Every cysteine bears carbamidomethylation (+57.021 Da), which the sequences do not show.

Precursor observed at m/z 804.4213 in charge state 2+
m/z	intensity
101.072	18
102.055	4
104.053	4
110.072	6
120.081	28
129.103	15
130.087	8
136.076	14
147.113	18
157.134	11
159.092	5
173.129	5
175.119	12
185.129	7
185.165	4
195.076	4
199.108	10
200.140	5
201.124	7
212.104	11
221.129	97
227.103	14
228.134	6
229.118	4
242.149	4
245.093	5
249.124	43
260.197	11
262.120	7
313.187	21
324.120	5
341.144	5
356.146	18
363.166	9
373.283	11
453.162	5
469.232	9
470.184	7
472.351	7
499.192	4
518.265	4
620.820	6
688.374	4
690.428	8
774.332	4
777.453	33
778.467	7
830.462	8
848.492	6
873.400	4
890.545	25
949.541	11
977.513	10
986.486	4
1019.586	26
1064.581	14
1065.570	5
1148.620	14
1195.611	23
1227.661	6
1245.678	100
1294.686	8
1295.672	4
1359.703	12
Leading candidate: TFNPEEISSMVLLK
Confidence: 99%
Calculated mass: 1606.8276 Da
Precursor error: +0.2 ppm
Intensity explained: 66%
Cleavages seen: 11 of 13
Protein: Heat shock 70 kDa protein 4 (P11145)
Residues: 114-127
Species: Trypanosoma brucei
Order not shown by the fragments: T1-F2, S9-M10
Peak identities: 102.06 [imm. E], 104.05 [imm. M], 120.08 [imm. F], 129.10 [y1-H2O], 130.09 [y1-NH3], 147.11 [y1], 173.13 [IS-CO internal], 199.11 [PE-CO internal], 201.12 [IS internal], 212.10 [NP internal], 221.13 [a2], 227.10 [PE internal], 249.12 [b2], 260.20 [y2], 262.12 [FN internal], 341.14 [NPE internal], 356.15 [PEE internal], 363.17 [b3], 373.28 [y3], 469.23 [PEEI internal], 472.35 [y4], 690.43 [y6], 777.45 [y7], 890.55 [y8], 1019.59 [y9], 1148.62 [y10], 1227.66 [y11-H2O], 1245.68 [y11]

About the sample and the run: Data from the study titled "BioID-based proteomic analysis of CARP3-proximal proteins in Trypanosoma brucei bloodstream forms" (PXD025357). The sample was sourced from Trypanosoma brucei. Conditions of this sample: material: cells; time: bloodstream form. Digested with trypsin. Instrument used: Q Exactive. Charge deconvolution was applied to those fragments whose charge was readable.